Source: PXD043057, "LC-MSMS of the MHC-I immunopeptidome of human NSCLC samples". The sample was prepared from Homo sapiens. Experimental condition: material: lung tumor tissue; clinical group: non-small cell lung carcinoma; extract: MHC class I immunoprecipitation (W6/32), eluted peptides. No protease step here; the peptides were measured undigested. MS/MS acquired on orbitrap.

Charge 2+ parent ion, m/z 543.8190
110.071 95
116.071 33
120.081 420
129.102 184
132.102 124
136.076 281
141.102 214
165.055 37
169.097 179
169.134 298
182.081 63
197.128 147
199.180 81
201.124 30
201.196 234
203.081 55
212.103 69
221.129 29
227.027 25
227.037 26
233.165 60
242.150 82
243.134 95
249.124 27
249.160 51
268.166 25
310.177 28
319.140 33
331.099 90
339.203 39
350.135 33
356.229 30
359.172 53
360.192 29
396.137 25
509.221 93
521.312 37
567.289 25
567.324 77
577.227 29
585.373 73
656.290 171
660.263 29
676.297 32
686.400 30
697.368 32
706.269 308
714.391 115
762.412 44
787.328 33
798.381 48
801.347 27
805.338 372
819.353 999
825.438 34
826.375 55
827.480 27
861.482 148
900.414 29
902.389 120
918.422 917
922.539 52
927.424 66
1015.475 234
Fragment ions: 120.081 imm. F | 132.102 y1 | 242.150 y2-H2O | 243.134 y2-NH3 | 339.203 b3-NH3 | 356.229 b3 | 567.324 b5 | 686.400 a6 | 697.368 b6-NH3 | 714.391 b6 | 827.480 b7
Plausible peptides:
1) KLNPNFLQL [0.90]
Elemental formula: C51H83N13O13
Matched intensity: 14%
Cleavages seen: 5 of 8
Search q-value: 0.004
Source protein: CCR4-NOT transcription complex subunit 4 (CNOT4, O95628)
Protein's organism: Homo sapiens